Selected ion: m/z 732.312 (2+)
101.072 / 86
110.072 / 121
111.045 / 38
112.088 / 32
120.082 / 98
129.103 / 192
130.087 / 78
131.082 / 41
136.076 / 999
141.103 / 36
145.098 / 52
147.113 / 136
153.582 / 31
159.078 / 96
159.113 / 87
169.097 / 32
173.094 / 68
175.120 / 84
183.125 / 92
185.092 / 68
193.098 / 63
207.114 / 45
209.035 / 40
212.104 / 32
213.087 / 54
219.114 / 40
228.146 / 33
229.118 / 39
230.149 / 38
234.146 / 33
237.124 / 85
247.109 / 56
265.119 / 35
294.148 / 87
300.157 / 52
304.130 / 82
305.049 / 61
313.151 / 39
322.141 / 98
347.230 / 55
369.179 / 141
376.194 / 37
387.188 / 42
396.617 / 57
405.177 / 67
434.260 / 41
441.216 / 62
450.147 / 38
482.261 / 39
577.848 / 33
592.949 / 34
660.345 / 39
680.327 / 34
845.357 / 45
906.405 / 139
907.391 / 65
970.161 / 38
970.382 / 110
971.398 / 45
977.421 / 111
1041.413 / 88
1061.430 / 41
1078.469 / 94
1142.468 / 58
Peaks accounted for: y1 +K at 147.11, y2 +M[Oxidation] at 294.15, y3 +F at 441.22, y8 at 970.38, y9 +A at 1041.41, y10 +T at 1142.47, b2 +TG at 159.08, b3 +Y at 322.14, y1-18 at 129.10, y1-17 at 130.09, y2-64 at 230.15, b3-18 at 304.13, b4-18 at 405.18, a2 at 131.08, int(TA-28) at 145.10, int(TA) at 173.09, int(YT-28) at 237.12, int(YT-18) at 247.11, int(YT) at 265.12, F immonium at 120.08, Y immonium at 136.08
First choice: TGYTAGNENDFM[Oxidation]K - 99%
Calculated mass: 1462.6035 Da
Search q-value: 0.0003
Source protein: Nitrite oxidoreductase subunit A (narG, Q1PZD8)
Location: 1124-1136
Observed mass: 1462.609 Da
Stretches of unproven order: T1-G2, G6-D10

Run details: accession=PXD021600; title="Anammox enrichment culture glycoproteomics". Species in the dataset: Candidatus Kuenenia stuttgartensis and Candidatus Brocadia sapporoensis. Digestion was done with trypsin. Spectra were recorded on Q Exactive using HCD fragmentation.